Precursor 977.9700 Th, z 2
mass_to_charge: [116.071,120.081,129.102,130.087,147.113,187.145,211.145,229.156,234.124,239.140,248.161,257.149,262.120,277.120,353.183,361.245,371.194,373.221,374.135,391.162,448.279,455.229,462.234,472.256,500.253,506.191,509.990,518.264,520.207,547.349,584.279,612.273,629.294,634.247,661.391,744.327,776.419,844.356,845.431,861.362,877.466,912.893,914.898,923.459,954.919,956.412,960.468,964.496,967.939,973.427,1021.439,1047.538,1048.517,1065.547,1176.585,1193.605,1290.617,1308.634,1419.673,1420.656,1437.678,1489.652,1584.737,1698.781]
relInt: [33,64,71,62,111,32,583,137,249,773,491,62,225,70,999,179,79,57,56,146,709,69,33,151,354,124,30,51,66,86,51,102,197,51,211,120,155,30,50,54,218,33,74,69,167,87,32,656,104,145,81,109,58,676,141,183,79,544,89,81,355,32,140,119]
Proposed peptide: (ac)-TLNFEDQTSTDNVSITK (secure, 99%)
Modifications: acetylation on the N-terminus; Calculated mass: 1953.9167 Da; Error: +4.5 ppm; Bond coverage: 15 of 16; Observed mass: 1953.925 Da; Stretches of unproven order: T1-L2
Matched peaks: a1 116.071, immonium F 120.081, y1-H2O 129.102, y1-NH3 130.087, y1 147.113, a2 229.156, int. NF-CO 234.124, b2-H2O 239.140, y2 248.161, b2 257.149, int. NF 262.120, int. FE 277.120, b3-H2O 353.183, y3 361.245, b3 371.194, int. NFE 391.162, y4 448.279, b4-H2O 500.253, int. NFED 506.191, b4 518.264, int. FEDQ 520.207, y5 547.349, b5-H2O 629.294, y6 661.391, b6-H2O 744.327, y7 776.419, y8 877.466, y9 964.496, b8-H2O 973.427, y10-H2O 1047.538, y10-NH3 1048.517, y10 1065.547, y11-NH3 1176.585, y11 1193.605, y12-H2O 1290.617, y12 1308.634, y13-H2O 1419.673, y13-NH3 1420.656, y13 1437.678, b13-H2O 1489.652, y14 1584.737, y15 1698.781

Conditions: Sample source (organism): Homo sapiens. Proteins were digested with trypsin. Fragmentation by HCD.